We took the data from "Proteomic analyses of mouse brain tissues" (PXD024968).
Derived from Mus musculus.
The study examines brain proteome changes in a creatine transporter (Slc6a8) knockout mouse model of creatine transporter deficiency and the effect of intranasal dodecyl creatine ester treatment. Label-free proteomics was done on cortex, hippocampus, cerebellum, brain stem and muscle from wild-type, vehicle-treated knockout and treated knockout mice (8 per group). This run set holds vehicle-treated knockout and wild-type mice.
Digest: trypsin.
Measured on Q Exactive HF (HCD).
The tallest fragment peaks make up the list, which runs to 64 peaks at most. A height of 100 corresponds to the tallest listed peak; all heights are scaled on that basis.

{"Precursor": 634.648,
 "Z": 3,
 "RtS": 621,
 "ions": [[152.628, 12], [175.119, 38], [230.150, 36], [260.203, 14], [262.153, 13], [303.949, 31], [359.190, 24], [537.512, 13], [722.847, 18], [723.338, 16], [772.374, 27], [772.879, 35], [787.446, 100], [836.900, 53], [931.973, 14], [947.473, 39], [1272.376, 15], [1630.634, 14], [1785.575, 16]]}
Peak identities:
787.446 → y8
836.900 → y15^2
947.473 → y9
175.119 → y1
230.150 → b2
772.879 → y14^2 iso1
772.374 → y14^2
359.190 → b3
722.847 → y13^2
Proposed sequence: TKEVVC[Carbamidomethyl]THC[Carbamidomethyl]PTGTAGKR
Est. probability: 90%
Mods: carbamidomethylation on C6 and carbamidomethylation on C9; Formula: C77H132N26O26S2; Bond coverage: 6 of 16; From protein: Laminin subunit gamma-1 (Lamc1, P02468); Species: Mus musculus; Observed mass: 1900.922 Da